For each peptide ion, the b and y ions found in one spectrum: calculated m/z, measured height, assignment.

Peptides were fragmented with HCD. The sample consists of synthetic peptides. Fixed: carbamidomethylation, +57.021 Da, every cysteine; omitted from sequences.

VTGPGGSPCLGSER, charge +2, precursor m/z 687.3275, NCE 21
175.119;1.00 y(1)
201.123;3.00 b(2)
391.194;1.00 y(3)
412.219;3.00 b(5)
448.215;5.00 y(4)
469.241;3.00 b(6)
556.273;9.00 b(7)
558.759;39.99 y(11)^2
561.299;1.00 y(5)
587.269;100.00 y(12)^2
637.793;20.00 y(13)^2
818.383;27.00 y(7)
905.415;6.00 y(8)
926.440;2.00 b(10)
962.436;5.00 y(9)
1019.457;2.00 y(10)
1116.510;3.00 y(11)
1173.532;5.00 y(12)

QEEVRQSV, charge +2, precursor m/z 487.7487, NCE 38
118.086;23.00 y(1)
205.118;18.99 y(2)
258.108;7.00 b(2)
321.664;1.00 b(5)^2
333.177;4.00 y(3)
385.693;8.00 b(6)^2
387.151;3.00 b(3)
429.209;70.02 b(7)^2
489.278;75.98 y(4)
588.346;71.00 y(5)
642.321;15.00 b(5)
717.389;100.00 y(6)
846.432;29.00 y(7)
857.411;2.00 b(7)

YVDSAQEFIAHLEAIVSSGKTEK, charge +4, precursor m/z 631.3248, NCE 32
147.113;18.37 y(1)
263.139;44.90 b(2)
368.695;10.21 y(7)^2
377.203;12.24 y(3)
378.166;10.21 b(3)
418.230;16.32 y(8)^2
505.298;6.12 y(4)
562.320;14.28 y(5)
649.352;26.54 y(6)
686.700;8.16 y(19)^3
699.883;16.32 y(13)^2
735.402;38.77 y(14)^2
736.384;100.00 y(7)
752.359;6.12 b(13)^2
754.053;12.24 y(21)^3
791.944;36.74 y(15)^2
835.452;51.03 y(8)
865.478;40.82 y(16)^2
929.999;57.13 y(17)^2
948.536;12.24 y(9)
994.028;28.56 y(18)^2
1019.573;16.32 y(10)
1029.547;12.24 y(19)^2
1073.063;6.12 y(20)^2
1130.576;6.12 y(21)^2
1148.616;16.32 y(11)
1261.700;12.24 y(12)

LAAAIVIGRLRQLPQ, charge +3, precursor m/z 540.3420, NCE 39
147.076;3.00 y(1)
185.128;46.00 b(2)
244.129;26.00 y(2)
256.166;27.00 b(3)
327.203;8.00 b(4)
357.213;2.00 y(3)
484.293;2.00 y(8)^2
540.835;8.00 y(9)^2
590.370;21.00 y(10)^2
631.906;2.00 b(12)^2
641.373;2.00 y(5)
646.912;26.00 y(11)^2
682.430;31.01 y(12)^2
717.949;100.00 y(13)^2
753.467;62.99 y(14)^2
754.457;15.00 y(6)
967.580;2.00 y(8)
1080.664;2.00 y(9)
1179.732;1.00 y(10)